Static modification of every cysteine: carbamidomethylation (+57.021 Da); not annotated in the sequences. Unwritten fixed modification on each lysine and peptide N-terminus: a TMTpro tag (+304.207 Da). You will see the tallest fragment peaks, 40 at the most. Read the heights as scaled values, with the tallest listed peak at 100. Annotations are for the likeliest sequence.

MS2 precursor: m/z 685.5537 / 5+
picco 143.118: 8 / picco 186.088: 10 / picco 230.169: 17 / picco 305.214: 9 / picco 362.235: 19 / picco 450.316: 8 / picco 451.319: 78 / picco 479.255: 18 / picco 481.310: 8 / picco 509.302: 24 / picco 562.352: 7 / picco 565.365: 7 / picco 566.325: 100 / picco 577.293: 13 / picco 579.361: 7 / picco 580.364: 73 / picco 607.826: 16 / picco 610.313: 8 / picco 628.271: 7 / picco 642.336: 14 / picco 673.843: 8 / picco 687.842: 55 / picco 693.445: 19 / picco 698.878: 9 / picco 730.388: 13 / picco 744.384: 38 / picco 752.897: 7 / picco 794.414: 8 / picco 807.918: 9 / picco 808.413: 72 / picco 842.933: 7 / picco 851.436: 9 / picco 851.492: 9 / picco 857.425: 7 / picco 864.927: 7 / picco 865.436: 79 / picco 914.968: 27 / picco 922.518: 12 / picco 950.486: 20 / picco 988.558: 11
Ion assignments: internal GQ = 186.09, whole tag = 305.21, y1 = 451.32, y2-H2O = 562.35, b2 = 565.37, y2 = 580.36, b8++ = 607.83, internal PECLQ = 628.27, b9++ = 687.84, y3 = 693.45, b10++ = 744.38, b11++ = 808.41, b5 = 851.49, b12++ = 865.44, b13++ = 914.97, y5 = 922.52, b14++ = 950.49, b6 = 988.56
Putative peptide: LFATNHPECLQNVAVSSGSGQNDLEK
P(correct): 0.99
Elemental formula: C134[13C]14H237N37[15N]4O49S
Monoisotopic mass: 3422.7386 Da
Precursor error: -1.9 ppm
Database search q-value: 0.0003
Protein: GMP reductase 1 (GMPR, P36959)
Taxon: Homo sapiens

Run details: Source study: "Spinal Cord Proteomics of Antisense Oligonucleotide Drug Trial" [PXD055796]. organism=Homo sapiens. Sample conditions: run type: fraction series; material: spinal cord tissue; extract: high-pH reversed-phase peptide fraction; fraction: 87. Digestion: trypsin. Precursors were fragmented using HCD; instrument: Orbitrap Astral.